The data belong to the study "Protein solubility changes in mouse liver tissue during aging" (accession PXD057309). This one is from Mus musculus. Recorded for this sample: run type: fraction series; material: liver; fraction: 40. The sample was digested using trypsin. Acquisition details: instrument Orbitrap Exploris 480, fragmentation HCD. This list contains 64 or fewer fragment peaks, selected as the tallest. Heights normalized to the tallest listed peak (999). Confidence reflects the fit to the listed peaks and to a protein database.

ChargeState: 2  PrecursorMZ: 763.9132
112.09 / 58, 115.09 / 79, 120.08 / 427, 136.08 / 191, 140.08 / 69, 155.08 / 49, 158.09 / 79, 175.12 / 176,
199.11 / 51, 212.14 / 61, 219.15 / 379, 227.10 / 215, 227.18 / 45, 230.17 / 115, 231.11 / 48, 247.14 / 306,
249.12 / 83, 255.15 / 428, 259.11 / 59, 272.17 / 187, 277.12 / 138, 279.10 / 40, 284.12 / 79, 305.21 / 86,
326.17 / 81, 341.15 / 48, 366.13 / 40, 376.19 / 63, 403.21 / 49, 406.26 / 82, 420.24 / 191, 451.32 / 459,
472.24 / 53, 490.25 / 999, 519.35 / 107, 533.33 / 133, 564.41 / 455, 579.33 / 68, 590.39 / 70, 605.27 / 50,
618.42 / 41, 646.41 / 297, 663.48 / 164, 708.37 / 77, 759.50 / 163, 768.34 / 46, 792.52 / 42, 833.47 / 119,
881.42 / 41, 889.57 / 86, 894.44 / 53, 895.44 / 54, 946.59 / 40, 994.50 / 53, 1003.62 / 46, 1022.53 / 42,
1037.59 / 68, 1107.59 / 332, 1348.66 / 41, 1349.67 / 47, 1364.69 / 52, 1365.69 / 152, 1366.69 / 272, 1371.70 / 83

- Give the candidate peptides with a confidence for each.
  [TMTpro]-DLLIYDSMPR
How sure: fairly high

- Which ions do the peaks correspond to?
  - y1, 175.12
- y2, 272.17
- y3, 403.21
- y4, 490.25
- y5, 605.27
- y6, 768.34
- y7, 881.42
- y8, 994.50
- y9, 1107.59
- b1, 420.24
- b2, 533.33
- b3, 646.41
- b4, 759.50
- b6, 1037.59
- y1-NH3, 158.09
- y2-NH3, 255.15
- y4-H2O, 472.24
- a3, 618.42
- LL internal, 227.18
- YD internal, 279.10
- YDS internal, 366.13
- imm(R-NH3), 112.09
- imm(Y), 136.08
- intact tag, 305.21

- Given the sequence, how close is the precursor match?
  m/z calculated: 763.9140. Resulting error: -1.1 ppm.

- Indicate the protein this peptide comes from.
  Beta-1-syntrophin (Sntb1, Q99L88), residues 351 to 360.

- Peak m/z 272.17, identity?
  Peak at m/z 272.17, assigned y2: the last 2 residues (PR), charge 1+.

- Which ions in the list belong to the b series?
  b1, b2, b3, b4 and b6.